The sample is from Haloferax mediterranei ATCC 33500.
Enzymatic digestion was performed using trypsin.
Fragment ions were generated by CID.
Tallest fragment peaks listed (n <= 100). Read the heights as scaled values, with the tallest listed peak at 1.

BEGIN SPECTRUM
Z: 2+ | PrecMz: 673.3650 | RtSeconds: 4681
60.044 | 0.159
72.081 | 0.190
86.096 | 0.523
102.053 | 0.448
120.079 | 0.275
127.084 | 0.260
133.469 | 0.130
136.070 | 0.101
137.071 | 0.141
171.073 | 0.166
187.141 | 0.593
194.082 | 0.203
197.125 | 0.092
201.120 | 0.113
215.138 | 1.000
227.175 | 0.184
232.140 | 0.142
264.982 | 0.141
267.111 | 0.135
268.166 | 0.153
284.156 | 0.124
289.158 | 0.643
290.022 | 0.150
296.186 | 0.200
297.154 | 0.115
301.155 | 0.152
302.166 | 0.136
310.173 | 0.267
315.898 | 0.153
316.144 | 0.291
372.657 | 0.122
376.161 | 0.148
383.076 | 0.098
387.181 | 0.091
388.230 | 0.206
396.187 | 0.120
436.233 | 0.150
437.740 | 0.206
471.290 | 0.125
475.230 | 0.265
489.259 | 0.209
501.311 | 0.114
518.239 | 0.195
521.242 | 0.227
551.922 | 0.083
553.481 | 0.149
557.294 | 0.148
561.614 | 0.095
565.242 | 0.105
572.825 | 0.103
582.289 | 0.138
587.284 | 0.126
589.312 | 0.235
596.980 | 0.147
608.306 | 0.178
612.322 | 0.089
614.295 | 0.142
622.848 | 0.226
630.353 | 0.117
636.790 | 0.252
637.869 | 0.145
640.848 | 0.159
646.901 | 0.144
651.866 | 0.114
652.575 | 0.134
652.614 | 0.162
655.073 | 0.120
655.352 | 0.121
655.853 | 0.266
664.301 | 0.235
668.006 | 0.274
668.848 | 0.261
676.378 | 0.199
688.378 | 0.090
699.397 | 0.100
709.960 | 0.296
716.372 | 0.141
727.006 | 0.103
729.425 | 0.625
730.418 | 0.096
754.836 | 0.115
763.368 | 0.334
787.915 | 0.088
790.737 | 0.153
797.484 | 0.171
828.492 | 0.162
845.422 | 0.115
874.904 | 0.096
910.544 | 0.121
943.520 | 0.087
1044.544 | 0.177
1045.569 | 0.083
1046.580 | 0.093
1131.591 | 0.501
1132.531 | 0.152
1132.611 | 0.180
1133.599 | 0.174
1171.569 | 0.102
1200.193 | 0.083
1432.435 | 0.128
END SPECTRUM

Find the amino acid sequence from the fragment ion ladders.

Since the precursor at m/z 673.3650 has charge 2+, its neutral mass is 1344.715 Da.

Start at 19.018 (water plus a proton) and follow the y series from the C-terminus:
y2 232.140: +213.122 = possibly G + R, or N + V
y3 289.158: +57.018 = G
y4 388.230: +99.072 = V
y5 501.311: +113.081 = L/I
y6 630.353: +129.042 = E
y7 729.425: +99.072 = V
y8 828.492: +99.067 = V
y9 943.520: +115.028 = D
y11 1131.591: +188.071 = possibly G + M, or S + T
Gap from the last y ion to MH+: 214.13 = possibly L/I + T

b series, N-terminal end first, starting from the mass of a proton (1.007):
b2 215.138: +214.131 = possibly L/I + T
b3 302.166: +87.028 = S
b5 518.239: +216.073 = possibly D + T, or E + S
b7 716.372: +198.133 = tentatively V + V
b8 845.422: +129.050 = E

Given the precursor mass, the b ion at 302.166 and the y ion at 943.520 break bonds that are 101.04 apart: T

That gives {214.131}STDVVELVG{213.122}; these steps do not settle the rest. Any L could be I.

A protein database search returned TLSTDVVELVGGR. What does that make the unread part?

214.131 = TL (calculated 214.132)
213.122 = GR (calculated 213.123)
The whole peptide comes to 1344.725 Da, against 1344.715 measured.

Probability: 0.90
Ion assignments:
60.044: imm. S
72.081: imm. V
86.096: imm. L/I
102.053: imm. E
187.141: a2
197.125: b2-H2O
215.138: b2
232.140: y2
284.156: b3-H2O
289.158: y3
302.166: b3
388.230: y4
501.311: y5
518.239: b5
557.294: y11-H2O++
622.848: y12++
630.353: y6
716.372: b7
729.425: y7
828.492: y8
845.422: b8
943.520: y9
1131.591: y11